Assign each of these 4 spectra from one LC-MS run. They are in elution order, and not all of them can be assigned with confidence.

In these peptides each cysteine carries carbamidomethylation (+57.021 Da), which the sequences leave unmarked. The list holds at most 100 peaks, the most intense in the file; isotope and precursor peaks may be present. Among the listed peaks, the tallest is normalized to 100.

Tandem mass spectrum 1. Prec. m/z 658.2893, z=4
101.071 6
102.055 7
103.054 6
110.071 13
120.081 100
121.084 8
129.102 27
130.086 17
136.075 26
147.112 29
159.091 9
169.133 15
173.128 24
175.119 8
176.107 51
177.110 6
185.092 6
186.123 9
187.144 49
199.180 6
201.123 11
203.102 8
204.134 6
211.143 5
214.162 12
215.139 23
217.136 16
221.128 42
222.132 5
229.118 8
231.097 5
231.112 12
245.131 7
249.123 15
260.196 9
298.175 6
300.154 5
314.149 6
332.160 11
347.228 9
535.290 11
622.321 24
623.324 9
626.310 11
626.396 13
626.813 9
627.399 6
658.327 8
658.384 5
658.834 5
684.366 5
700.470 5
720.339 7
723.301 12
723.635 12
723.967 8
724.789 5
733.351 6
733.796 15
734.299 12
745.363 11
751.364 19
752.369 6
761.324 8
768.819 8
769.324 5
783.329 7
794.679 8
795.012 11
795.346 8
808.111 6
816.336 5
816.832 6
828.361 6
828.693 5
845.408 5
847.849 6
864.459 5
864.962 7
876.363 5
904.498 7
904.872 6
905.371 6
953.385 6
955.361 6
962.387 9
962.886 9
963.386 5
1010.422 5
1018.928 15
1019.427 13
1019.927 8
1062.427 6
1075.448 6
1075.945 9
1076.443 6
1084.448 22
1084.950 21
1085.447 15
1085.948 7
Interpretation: no peptide assigned

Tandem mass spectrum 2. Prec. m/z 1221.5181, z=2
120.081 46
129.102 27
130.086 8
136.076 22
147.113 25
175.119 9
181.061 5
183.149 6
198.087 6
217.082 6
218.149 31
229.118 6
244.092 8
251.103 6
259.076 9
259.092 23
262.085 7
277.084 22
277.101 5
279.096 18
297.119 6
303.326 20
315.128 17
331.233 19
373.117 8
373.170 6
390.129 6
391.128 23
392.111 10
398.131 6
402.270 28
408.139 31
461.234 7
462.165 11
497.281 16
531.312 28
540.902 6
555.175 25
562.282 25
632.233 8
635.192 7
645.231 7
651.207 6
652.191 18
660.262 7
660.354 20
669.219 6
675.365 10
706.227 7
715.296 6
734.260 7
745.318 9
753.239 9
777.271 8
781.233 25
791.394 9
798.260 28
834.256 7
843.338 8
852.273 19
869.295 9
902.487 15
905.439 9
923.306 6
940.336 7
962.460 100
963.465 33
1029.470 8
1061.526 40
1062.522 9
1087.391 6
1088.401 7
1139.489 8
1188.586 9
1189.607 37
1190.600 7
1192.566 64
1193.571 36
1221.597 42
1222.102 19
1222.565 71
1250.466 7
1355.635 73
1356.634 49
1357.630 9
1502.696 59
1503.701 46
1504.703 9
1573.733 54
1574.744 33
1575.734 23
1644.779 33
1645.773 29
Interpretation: unidentified

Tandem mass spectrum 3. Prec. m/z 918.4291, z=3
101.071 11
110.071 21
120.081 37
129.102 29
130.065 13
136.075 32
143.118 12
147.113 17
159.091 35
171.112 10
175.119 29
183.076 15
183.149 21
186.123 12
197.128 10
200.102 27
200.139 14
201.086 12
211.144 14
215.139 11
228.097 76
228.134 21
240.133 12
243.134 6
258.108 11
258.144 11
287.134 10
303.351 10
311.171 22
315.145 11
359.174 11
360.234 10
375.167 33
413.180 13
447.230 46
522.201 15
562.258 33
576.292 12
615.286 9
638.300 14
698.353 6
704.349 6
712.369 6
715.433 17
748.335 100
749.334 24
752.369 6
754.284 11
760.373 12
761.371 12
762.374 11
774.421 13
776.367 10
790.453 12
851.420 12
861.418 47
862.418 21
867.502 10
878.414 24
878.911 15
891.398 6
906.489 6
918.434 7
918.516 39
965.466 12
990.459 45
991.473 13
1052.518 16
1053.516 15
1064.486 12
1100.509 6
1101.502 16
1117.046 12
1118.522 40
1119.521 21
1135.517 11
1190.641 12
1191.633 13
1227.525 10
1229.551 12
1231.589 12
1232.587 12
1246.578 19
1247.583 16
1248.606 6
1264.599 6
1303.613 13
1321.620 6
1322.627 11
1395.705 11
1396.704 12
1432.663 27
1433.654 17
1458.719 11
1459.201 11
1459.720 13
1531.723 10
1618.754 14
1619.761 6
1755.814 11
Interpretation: (+26)-SNFM(ox)SYLIHSVWQQEIWDSNAR
Confidence in the match: medium, 80%
Annotation: imm. Q 101.071; imm. H 110.071; imm. F 120.081; imm. Y 136.075; imm. W 159.091; y1 175.119; a2 200.102; int(EI-CO) 215.139; b2 228.097; int(EI) 243.134; int(QE) 258.108; int(WQ) 315.145; b3 375.167; y4 447.230; b4 522.201; y5 562.258; y10-NH3²⁺ 615.286; y6 748.335; y6 M+1 749.334; b6-H2O 754.284; y7 861.418; y7 M+1 862.418; y14²⁺ 878.414; y14²⁺ M+1 878.911; p³⁺ 918.434; y8 990.459; y9-H2O 1100.509; y9-NH3 1101.502; y9 1118.522; y9 M+1 1119.521; b9 1135.517; y10-NH3 1229.551; y10 1246.578; y10 M+1 1247.583; b11-H2O 1303.613; b11 1321.620; y11 1432.663; y12 1531.723; y13 1618.754; y13 M+1 1619.761; y14 1755.814

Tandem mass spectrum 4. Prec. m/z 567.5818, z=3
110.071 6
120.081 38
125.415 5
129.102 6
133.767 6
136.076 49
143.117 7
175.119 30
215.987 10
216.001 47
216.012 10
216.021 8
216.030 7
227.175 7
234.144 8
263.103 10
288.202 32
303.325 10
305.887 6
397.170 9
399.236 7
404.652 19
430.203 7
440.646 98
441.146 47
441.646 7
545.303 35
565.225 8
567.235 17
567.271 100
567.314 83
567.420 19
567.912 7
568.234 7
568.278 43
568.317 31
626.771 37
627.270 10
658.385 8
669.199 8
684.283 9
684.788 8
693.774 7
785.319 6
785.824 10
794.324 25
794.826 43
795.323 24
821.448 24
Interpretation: IGYDFMDYLGAELR with a calcium ion in place of two protons (+37.947 Da); the site is not settled
Confidence in the match: low, 45%
Close rivals: LGYDFMDYLGAELR and a calcium ion in place of two protons (+37.947 Da), position not fixed by the fragments (low, 45%)
Annotation (top candidate): imm. F 120.081; imm. Y 136.076; a2 143.117; y1 175.119; int(DF) 263.103; y2 288.202; y3-H2O 399.236; y5 545.303; y10²⁺ 626.771; y10²⁺ M+1 627.270; y6 658.385; y11²⁺ 684.283; y11²⁺ M+1 684.788; y13-H2O²⁺ 785.319; y13-H2O²⁺ M+1 785.824; y13²⁺ 794.324; y13²⁺ M+1 794.826; y13²⁺ M+2 795.323; y7 821.448

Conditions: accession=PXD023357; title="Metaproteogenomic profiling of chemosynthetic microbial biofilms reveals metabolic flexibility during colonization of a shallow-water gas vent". Proteins extracted in Laemmli buffer with DTT, sonication, 95 °C, then urea; SDS-PAGE in-gel tryptic digest; label-free nanoLC-MS/MS on C18 with Q Exactive HF, data-dependent top-20 HCD; X!Tandem search against metagenomes. Sample conditions: organism: microbial mat metagenome (Epsilon- and Gammaproteobacteria); material: filamentous microbial biofilm; setting: shallow-water marine gas vent, about 3 m depth; extract: total protein, Laemmli buffer and urea, in-gel trypsin digest; method: label-free nanoLC-MS/MS, C18, Q Exactive HF, data-dependent acquisition. Proteolysis: trypsin.